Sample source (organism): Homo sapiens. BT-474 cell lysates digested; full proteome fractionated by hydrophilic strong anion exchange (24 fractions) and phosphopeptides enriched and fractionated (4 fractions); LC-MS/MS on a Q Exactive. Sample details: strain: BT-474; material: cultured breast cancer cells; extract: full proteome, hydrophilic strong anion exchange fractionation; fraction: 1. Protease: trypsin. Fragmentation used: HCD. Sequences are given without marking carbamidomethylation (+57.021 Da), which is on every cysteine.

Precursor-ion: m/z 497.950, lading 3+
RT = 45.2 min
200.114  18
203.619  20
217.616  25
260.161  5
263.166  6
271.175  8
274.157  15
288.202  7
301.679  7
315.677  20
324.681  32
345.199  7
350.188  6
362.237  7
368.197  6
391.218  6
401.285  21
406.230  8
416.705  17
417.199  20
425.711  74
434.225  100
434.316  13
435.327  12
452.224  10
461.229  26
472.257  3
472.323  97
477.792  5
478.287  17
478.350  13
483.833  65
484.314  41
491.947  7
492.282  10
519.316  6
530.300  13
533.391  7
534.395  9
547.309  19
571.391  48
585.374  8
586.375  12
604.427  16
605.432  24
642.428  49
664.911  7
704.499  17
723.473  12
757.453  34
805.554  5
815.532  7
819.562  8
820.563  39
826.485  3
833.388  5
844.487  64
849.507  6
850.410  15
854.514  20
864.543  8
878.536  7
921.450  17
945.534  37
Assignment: [Carbamyl]-RPHLTSDAVALLR
Posterior probability: 99%
PTMs: carbamylation on the N-terminus
Elemental formula: C64H110N22O19
Intensity explained: 64%
Bonds covered: 10 of 12
Taxon: Homo sapiens
Precursor neutral mass: 1490.828 Da
Order not fixed by the main ion series: P2-H3, L12-R13
Explained peaks: 200.114 [b_1], 217.616 [b_3 2+], 271.175 [y_2-NH3], 274.157 [b_4 2+], 288.202 [y_2], 315.677 [b_5-H2O 2+], 324.681 [b_5 2+], 368.197 [b_6 2+], 401.285 [y_3], 406.230 [a_3], 416.705 [b_7-H2O 2+], 417.199 [b_3-NH3], 425.711 [b_7 2+], 434.225 [b_3], 452.224 [b_8-H2O 2+], 461.229 [b_8 2+], 472.323 [y_4], 491.947 [precursor-H2O 3+], 492.282 [precursor-H2O 3+ iso1], 519.316 [a_4], 547.309 [b_4], 571.391 [y_5], 642.428 [y_6], 757.453 [y_7], 833.388 [b_7-NH3], 844.487 [y_8], 850.410 [b_7], 921.450 [b_8], 945.534 [y_9]